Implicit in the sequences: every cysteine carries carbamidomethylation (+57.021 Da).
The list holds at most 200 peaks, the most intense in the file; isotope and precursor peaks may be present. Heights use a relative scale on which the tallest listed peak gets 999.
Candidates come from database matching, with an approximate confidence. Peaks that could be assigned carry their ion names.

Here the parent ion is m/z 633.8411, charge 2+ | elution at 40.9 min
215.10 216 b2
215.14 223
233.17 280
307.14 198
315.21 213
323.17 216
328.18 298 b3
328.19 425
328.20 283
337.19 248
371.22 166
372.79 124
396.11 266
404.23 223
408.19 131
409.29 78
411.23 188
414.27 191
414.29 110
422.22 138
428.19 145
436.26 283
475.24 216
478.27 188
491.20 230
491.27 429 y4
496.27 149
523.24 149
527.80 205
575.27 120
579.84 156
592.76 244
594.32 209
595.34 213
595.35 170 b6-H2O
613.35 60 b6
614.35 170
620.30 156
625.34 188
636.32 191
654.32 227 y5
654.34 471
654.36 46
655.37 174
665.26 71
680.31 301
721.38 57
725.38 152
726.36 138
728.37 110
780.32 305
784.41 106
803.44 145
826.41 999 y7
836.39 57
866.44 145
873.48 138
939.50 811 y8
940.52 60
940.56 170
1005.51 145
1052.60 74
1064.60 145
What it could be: {"VDLLTAYACLK": 0.99}
Formula: C57H95N13O17S | Error: -1.0 ppm | Explained intensity: 24% | Cleavages seen: 5 of 10 | Protein match: ADP-heptose--LPS heptosyltransferase (CCNA_00390, A0A0H3C4G4) | Residues: 229-239 | Neutral mass: 1265.668 Da

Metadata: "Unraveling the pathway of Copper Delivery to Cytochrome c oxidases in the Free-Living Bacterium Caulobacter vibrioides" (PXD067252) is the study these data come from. Material from Caulobacter vibrioides NA1000 was analysed. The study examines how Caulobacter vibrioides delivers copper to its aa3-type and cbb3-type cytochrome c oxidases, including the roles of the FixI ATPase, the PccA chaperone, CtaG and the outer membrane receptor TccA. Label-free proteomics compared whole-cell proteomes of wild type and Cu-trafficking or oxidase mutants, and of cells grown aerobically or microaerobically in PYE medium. Sample conditions: strain: NA1000; material: whole cells. The peptides come from proteins digested with trypsin. What were the spectra measured on? timsTOF Pro.